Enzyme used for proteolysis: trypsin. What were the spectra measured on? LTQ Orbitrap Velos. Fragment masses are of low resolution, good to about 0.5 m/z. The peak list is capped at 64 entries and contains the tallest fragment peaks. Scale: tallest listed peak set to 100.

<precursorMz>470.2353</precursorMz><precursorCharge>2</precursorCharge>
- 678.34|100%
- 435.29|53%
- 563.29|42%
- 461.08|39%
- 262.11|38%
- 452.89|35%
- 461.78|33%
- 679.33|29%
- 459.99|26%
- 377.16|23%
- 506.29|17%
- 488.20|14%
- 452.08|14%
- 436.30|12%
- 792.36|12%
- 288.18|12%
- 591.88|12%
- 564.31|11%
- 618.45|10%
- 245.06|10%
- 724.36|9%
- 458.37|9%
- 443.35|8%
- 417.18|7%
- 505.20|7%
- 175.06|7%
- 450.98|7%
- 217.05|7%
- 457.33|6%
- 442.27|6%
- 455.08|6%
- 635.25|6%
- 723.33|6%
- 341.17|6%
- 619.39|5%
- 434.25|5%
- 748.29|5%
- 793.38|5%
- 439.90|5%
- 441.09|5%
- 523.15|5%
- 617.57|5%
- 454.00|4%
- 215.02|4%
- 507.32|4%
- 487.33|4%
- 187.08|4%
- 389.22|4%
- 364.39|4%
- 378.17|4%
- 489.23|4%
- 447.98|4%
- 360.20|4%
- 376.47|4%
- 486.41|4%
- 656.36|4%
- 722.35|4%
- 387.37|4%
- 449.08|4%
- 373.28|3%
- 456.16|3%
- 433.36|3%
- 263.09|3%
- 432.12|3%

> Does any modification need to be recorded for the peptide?
No modification to report.

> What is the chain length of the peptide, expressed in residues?
Number of residues: 8.

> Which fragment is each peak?
mz,ion
175.06,y(1)
245.06,b(2)-NH3
262.11,b(2)
288.18,y(2)
360.20,b(3)-NH3
377.16,b(3)
378.17,b(3) 13C
434.25,b(4)
435.29,y(3)
436.30,y(3) 13C
461.08,precursor-H2O++
488.20,b(5)-NH3
505.20,b(5)
506.29,y(4)
507.32,y(4) 13C
563.29,y(5)
564.31,y(5) 13C
635.25,b(6)-NH3
678.34,y(6)
679.33,y(6) 13C
748.29,b(7)-NH3
792.36,y(7)
793.38,y(7) 13C

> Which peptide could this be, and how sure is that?
FNDGAFLR
P(correct): 99%

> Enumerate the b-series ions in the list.
b2, b3, b4 and b5.

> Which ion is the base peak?
The peak at m/z 678.34 comes from y(6), that is, the last 6 residues (DGAFLR), charge 1+.